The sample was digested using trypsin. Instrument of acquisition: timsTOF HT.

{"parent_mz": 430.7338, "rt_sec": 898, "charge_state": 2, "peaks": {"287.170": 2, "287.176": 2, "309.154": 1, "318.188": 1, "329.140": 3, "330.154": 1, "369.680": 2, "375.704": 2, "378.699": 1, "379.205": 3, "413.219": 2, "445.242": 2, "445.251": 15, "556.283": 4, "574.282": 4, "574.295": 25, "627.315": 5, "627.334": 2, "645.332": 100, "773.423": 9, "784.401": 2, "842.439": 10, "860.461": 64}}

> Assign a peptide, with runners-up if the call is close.
SKAEQAAR - 99%

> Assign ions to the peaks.
| m/z | ion |
|---|---|
| 645.33 | y6 |
| 860.46 | p |
| 574.30 | y5 |
| 445.25 | y4 |
| 773.42 | y7 |
| 627.32 | y6-18 |
| 556.28 | y5-18 |
| 287.17 | b3 |
| 378.70 | y7-17(2+) |

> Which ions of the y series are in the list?
y4, y5, y6 and y7.